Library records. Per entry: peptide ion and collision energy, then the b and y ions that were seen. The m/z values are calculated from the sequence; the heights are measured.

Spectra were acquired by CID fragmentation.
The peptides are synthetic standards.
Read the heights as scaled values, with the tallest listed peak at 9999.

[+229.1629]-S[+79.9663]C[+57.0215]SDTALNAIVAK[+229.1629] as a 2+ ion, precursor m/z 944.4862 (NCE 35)
376.276 | 5898 = y1
397.169 | 900 = b1
447.313 | 5800 = y2
514.837 | 300 = y8(2+)
546.381 | 5400 = y3
557.199 | 300 = b2
622.874 | 200 = y10(2+)
644.231 | 1500 = b3
659.465 | 3100 = y4
666.390 | 1700 = y11(2+)
730.502 | 3100 = y5
746.406 | 400 = y12(2+)
759.258 | 5297 = b4
844.545 | 4599 = y6
860.306 | 1000 = b5
931.343 | 500 = b6
957.629 | 2400 = y7
1028.667 | 3501 = y8
1044.427 | 1999 = b7
1129.714 | 9999 = y9
1158.470 | 1600 = b8
1229.507 | 1800 = b9
1244.741 | 3000 = y10
1331.773 | 1200 = y11
1342.591 | 2500 = b10
1441.660 | 2300 = b11
1491.804 | 1600 = y12
1512.697 | 1899 = b12

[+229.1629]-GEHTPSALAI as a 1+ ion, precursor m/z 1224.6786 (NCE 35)
416.234 | 1300 = b2
553.293 | 2800 = b3
571.345 | 600 = y6
654.341 | 6899 = b4
672.393 | 200 = y7
751.394 | 200 = b5
809.452 | 1300 = y8
838.426 | 1000 = b6
909.463 | 4699 = b7
938.494 | 300 = y9
1022.547 | 9599 = b8
1093.584 | 9999 = b9

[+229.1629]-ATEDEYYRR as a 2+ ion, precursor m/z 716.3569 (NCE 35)
301.207 | 300 = b1
331.220 | 200 = y2
402.255 | 200 = b2
451.212 | 100 = y6(2+)
494.283 | 100 = y3
515.733 | 200 = y7(2+)
531.298 | 2300 = b3
566.257 | 300 = y8(2+)
629.301 | 3601 = b8(2+)
646.325 | 9999 = b4
657.347 | 1500 = y4
775.367 | 1600 = b5
786.389 | 6601 = y5
901.416 | 1500 = y6
938.430 | 400 = b6
1030.459 | 100 = y7
1101.494 | 500 = b7
1131.506 | 200 = y8
1257.595 | 8300 = b8

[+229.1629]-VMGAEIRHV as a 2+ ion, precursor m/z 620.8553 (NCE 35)
255.145 | 1200 = y2
329.239 | 1999 = b1
411.246 | 300 = y3
456.740 | 200 = y8(2+)
460.279 | 1200 = b2
493.786 | 7201 = b7(2+)
517.301 | 700 = b3
524.330 | 9398 = y4
562.316 | 5497 = b8(2+)
588.338 | 3300 = b4
653.373 | 300 = y5
717.380 | 9999 = b5
724.410 | 300 = y6
781.432 | 1700 = y7
830.464 | 1500 = b6
912.472 | 3899 = y8
986.565 | 1800 = b7

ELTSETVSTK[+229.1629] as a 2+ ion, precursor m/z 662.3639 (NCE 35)
344.182 | 200 = b3
376.276 | 3200 = y1
447.261 | 100 = y6(2+)
477.323 | 2900 = y2
490.777 | 300 = y7(2+)
541.301 | 900 = y8(2+)
560.256 | 800 = b5
564.355 | 9999 = y3
597.843 | 200 = y9(2+)
760.372 | 1899 = b7
764.472 | 3000 = y5
847.404 | 600 = b8
893.514 | 500 = y6
948.452 | 400 = b9
980.546 | 700 = y7
1081.594 | 200 = y8

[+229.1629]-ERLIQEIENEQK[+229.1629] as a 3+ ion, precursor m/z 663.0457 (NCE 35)
258.161 | 600 = b2(2+)
314.703 | 500 = b3(2+)
359.213 | 400 = b1
371.245 | 400 = b4(2+)
374.214 | 100 = y4(2+)
376.276 | 3200 = y1
435.274 | 1500 = b5(2+)
499.795 | 9198 = b6(2+)
504.334 | 4799 = y2
515.314 | 100 = b2
556.337 | 5000 = b7(2+)
620.859 | 9999 = b8(2+)
628.398 | 100 = b3
633.377 | 2600 = y3
677.880 | 4599 = b9(2+)
736.912 | 100 = y10(2+)
741.482 | 800 = b4
742.401 | 7699 = b10(2+)
747.420 | 4499 = y4
806.431 | 3501 = b11(2+)
814.962 | 600 = y11(2+)
869.541 | 400 = b5
876.462 | 2300 = y5
989.547 | 1600 = y6
998.583 | 1200 = b6
1111.667 | 1100 = b7
1118.589 | 300 = y7
1240.710 | 700 = b8
1246.648 | 200 = y8
1354.753 | 100 = b9
1483.795 | 200 = b10

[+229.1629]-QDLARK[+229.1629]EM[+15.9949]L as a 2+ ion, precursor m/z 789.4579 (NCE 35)
358.229 | 870 = b1
473.256 | 6088 = b2
553.334 | 4348 = y7(2+)
586.340 | 2174 = b3
610.847 | 435 = y8(2+)
650.393 | 9999 = b7(2+)
657.377 | 870 = b4
723.911 | 1305 = b8(2+)
765.438 | 435 = y4
813.478 | 870 = b5
1105.660 | 2610 = y7

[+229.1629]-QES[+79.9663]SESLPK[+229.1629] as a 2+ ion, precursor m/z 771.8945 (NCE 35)
358.229 | 1100 = b1
376.276 | 1200 = y1
473.328 | 9999 = y2
487.271 | 1999 = b2
586.413 | 1100 = y3
593.284 | 100 = y8(2+)
654.270 | 200 = b3
673.445 | 3401 = y4
741.302 | 800 = b4
802.487 | 600 = y5
870.344 | 1500 = b5
889.519 | 3100 = y6
957.376 | 300 = b6
1056.518 | 900 = y7
1070.460 | 1200 = b7
1167.513 | 300 = b8
1185.560 | 100 = y8

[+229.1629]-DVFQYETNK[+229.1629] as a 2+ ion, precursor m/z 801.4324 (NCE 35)
345.197 | 6201 = b1
376.276 | 1899 = y1
444.266 | 4499 = b2
490.319 | 1700 = y2
579.803 | 200 = y7(2+)
591.334 | 9999 = b3
629.337 | 200 = y8(2+)
719.393 | 6899 = b4
720.409 | 6000 = y4
882.456 | 3501 = b5
883.472 | 7402 = y5
1011.498 | 8300 = b6
1112.546 | 1300 = b7
1158.599 | 6000 = y7
1226.589 | 1400 = b8
1257.668 | 2800 = y8

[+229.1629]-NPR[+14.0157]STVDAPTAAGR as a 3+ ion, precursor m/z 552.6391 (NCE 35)
175.119 | 200 = y1
286.661 | 700 = y6(2+)
303.178 | 300 = y3
306.195 | 400 = b3(2+)
344.213 | 3601 = b1
349.711 | 300 = b4(2+)
374.215 | 200 = y4
379.693 | 800 = y8(2+)
400.235 | 300 = b5(2+)
429.227 | 1100 = y9(2+)
441.266 | 500 = b2
449.769 | 200 = b6(2+)
475.262 | 500 = y5
479.751 | 400 = y10(2+)
507.283 | 9999 = b7(2+)
523.267 | 200 = y11(2+)
542.801 | 1500 = b8(2+)
572.315 | 1600 = y6
591.327 | 100 = b9(2+)
608.326 | 200 = y12(2+)
611.383 | 100 = b3
641.851 | 800 = b10(2+)
643.352 | 6699 = y7
656.852 | 2900 = y13(2+)
677.370 | 1000 = b11(2+)
712.888 | 1300 = b12(2+)
741.399 | 1500 = b13(2+)
758.379 | 1100 = y8
857.448 | 400 = y9
958.495 | 300 = y10
1013.558 | 100 = b7
1045.527 | 200 = y11
1084.595 | 100 = b8

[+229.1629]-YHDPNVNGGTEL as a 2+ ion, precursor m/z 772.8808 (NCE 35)
393.234 | 540 = b1
476.235 | 540 = y5
478.245 | 1621 = b6(2+)
530.292 | 1892 = b2
535.267 | 3242 = b7(2+)
563.778 | 1892 = b8(2+)
590.278 | 1351 = y6
592.288 | 3513 = b9(2+)
642.812 | 2433 = b10(2+)
645.319 | 9999 = b3
689.346 | 1892 = y7
707.333 | 8920 = b11(2+)
742.372 | 1081 = b4
856.415 | 1621 = b5
900.442 | 4055 = y9
955.484 | 7294 = b6
1015.469 | 540 = y10
1069.526 | 3242 = b7
1126.548 | 540 = b8
1183.569 | 540 = b9